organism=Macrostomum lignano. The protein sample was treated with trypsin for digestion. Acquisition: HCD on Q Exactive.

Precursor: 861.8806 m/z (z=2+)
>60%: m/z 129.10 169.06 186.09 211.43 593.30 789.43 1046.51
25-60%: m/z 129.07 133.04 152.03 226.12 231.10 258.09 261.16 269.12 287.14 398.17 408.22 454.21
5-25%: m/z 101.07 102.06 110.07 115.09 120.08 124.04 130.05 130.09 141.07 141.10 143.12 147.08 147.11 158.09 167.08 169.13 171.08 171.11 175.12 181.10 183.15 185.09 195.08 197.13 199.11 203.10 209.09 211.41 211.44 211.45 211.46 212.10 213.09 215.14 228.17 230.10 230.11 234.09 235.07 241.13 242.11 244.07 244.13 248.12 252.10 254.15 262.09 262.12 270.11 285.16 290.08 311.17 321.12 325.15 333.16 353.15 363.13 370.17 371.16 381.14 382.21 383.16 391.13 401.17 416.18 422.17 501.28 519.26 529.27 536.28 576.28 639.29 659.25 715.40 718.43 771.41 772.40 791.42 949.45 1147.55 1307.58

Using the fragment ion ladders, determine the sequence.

Precursor: m/z 861.8806; charge: 2+; neutral mass: 1721.747 Da.

The y series is read from the C-terminus and starts from water plus a proton (19.018):
y1 147.11: +128.09 = K
y2 261.16: +114.05 = N
y3 408.22: +147.06 = F
y4 536.28: +128.06 = Q
y5 593.30: +57.02 = G
y7 789.43: +196.13 = possibly P + V (order not shown)
y8 949.45: +160.02 = C(+57.02)
y9 1046.51: +97.06 = P
y10 1147.55: +101.04 = T
y11 1307.58: +160.03 = C(+57.02)
From the last y ion to the whole peptide (MH+): 415.17 = a gap (residues unknown)

In the b series, reading runs from the N-terminus and begins at a proton (1.007):
b2 186.09: +185.08 = possibly A + N, or G + Q (order not shown)
b3 287.14: +101.05 = T
b4 416.18: +129.04 = E

Combined: (185.08 Da)TEC(+57.02)TPC(+57.02)(196.13 Da)GQFNK. These steps give only the mass of each gap.

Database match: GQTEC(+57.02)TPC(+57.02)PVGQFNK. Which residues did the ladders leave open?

The gap of 185.08 is GQ, calculated 185.080.
The gap of 196.13 is PV, calculated 196.121.
The whole peptide comes to 1721.750 Da, against 1721.747 measured.

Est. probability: 99%
What each peak is:
147.11	y1
261.16	y2
408.22	y3
536.28	y4
593.30	y5
789.43	y7
949.45	y8
1046.51	y9
1147.55	y10
1307.58	y11
186.09	b2
287.14	b3
416.18	b4
129.10	y1-H2O
130.09	y1-NH3
244.13	y2-NH3
519.26	y4-NH3
576.28	y5-NH3
772.40	y7-NH3
169.06	b2-NH3
269.12	b3-H2O
270.11	b3-NH3
398.17	b4-H2O
659.25	b6-H2O
158.09	a2
169.13	int PV-CO
171.11	int TP-CO
181.10	int TP-H2O
197.13	int PV
199.11	int TP
203.10	int TE-CO
212.10	int QT-H2O
213.09	int TE-H2O
230.10	int PC(+57.02)-CO
230.11	int QT
231.10	int TE
234.09	int C(+57.02)T-CO
244.07	int C(+57.02)T-H2O
254.15	int PVG
258.09	int PC(+57.02)
262.09	int C(+57.02)T
262.12	int FN
285.16	int VGQ
290.08	int EC(+57.02)
333.16	int GQF
382.21	int PVGQ
391.13	int TEC(+57.02)
454.21	int PC(+57.02)PV
529.27	int PVGQF
639.29	int PC(+57.02)PVGQ
101.07	imm(Q)
102.06	imm(E)
120.08	imm(F)
133.04	imm(C(cam))